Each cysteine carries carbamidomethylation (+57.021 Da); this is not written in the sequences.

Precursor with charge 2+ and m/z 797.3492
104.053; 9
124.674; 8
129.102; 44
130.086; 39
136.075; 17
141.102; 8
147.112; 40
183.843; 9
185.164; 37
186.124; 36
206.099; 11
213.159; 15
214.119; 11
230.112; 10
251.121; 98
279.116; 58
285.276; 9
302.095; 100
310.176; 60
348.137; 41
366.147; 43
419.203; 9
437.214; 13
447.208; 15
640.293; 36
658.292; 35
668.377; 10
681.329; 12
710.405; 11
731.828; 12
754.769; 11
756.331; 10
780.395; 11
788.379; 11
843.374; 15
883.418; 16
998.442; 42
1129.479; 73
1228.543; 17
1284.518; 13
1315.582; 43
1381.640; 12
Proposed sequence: MFSVMDKDNSEYK (very strong)
PTMs: none | Calculated monoisotopic mass: 1592.6851 Da | Bond coverage: 9 of 12 | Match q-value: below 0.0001 | Protein's organism: Liquorilactobacillus hordei
Matched peaks: 104.053: immonium M, 129.102: y1-H2O, 130.086: y1-NH3, 136.075: immonium Y, 147.112: y1, 251.121: a2, 279.116: b2, 310.176: y2, 348.137: b3-H2O, 366.147: b3, 447.208: b4-H2O, 640.293: y5, 658.292: y11 2+, 731.828: y12 2+, 883.418: y7, 998.442: y8, 1129.479: y9, 1228.543: y10, 1284.518: b11, 1315.582: y11

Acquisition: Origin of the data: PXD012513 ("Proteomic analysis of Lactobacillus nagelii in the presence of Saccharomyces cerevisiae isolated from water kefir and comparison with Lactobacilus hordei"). Conditions of this sample: organism: Liquorilactobacillus hordei; strain: TMW 1.1822; material: whole culture cells; treatment: none (single culture); time: 10 hour; medium: water kefir medium. Digested with trypsin. Instrument = Q Exactive HF; fragmentation = HCD.